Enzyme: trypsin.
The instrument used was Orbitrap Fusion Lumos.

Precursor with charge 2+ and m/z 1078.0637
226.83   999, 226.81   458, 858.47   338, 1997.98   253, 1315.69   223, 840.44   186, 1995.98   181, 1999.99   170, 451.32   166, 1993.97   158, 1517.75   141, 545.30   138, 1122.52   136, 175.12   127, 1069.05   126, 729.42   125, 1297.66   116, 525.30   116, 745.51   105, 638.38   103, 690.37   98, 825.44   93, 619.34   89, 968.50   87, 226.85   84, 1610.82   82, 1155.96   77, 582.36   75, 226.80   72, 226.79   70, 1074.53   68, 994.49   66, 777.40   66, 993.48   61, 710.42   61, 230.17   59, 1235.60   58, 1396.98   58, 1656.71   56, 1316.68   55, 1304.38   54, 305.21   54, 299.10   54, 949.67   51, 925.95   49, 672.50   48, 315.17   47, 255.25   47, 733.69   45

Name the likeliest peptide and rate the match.
(tmtpro)-GYISDQLTDEAIGVVDR
ID confidence: firm, 99%

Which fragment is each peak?
858.47	y8
1315.69	y12
840.44	b5
1517.75	y14
545.30	y5
175.12	y1
1069.05	prec-H2O++
729.42	y7
1297.66	b9
525.30	b2
638.38	b3
968.50	b6
1610.82	b12
1074.53	y10
305.21	tag ion
Probably co-isolated: (tmtpro)-NAEASTDELNDSLNLASNQLDQMK(tmtpro), 3+, precursor 1077.21. Ions: y1 451.32, y2 582.36, b3 619.34, b4 690.37, y3 710.42, b5 777.40, y4 825.44, b7 993.48, b8 1122.52, b9 1235.60